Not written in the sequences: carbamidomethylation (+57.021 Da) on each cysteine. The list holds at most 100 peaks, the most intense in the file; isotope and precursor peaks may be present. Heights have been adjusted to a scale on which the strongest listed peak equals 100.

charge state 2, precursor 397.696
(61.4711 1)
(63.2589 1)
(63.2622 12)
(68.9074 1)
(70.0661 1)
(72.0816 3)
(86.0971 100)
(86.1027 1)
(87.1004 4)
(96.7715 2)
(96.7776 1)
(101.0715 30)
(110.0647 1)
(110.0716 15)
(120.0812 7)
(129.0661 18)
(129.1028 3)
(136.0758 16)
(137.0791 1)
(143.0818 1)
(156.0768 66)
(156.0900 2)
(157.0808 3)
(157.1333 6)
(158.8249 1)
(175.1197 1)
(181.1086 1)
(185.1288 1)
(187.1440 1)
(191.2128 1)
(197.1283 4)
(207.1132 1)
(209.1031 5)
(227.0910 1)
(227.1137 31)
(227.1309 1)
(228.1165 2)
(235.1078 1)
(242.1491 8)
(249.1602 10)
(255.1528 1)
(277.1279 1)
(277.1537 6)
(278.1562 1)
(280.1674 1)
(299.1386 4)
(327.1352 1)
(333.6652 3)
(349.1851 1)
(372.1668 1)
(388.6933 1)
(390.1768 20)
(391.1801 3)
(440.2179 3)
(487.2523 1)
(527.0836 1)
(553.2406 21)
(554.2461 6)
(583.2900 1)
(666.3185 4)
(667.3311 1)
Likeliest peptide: GALYYAH, probability 98%
Monoisotopic mass: 793.3759 Da | Backbone bonds with an ion: 5 of 6 | Precursor neutral mass: 793.377 Da
Assignments:
L/I immonium: 86.0971
y1: 156.0768
y2: 227.1137
a2: 101.0715
y4: 553.2406
y3: 390.1768
b2: 129.0661
Y immonium: 136.0758
H immonium: 110.0716
internal LY-28: 249.1602
b3: 242.1491
internal LY: 277.1537
y4 M+1: 554.2461
internal AL-28: 157.1333
y2-18: 209.1031
y5: 666.3185
internal YY-28: 299.1386
L/I immonium M+1: 87.1004
internal LYY: 440.2179
y3 M+1: 391.1801
y5^2: 333.6652
y1 M+1: 157.0808
y2 M+1: 228.1165
internal YY: 327.1352
y3-18: 372.1668
internal AL: 185.1288
internal YA-28: 207.1132
Y immonium M+1: 137.0791
precursor-18^2: 388.6933
internal YA: 235.1078
internal LY M+1: 278.1562

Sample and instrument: Digestion enzyme: trypsin. MS instrument: Q Exactive | fragmentation: HCD.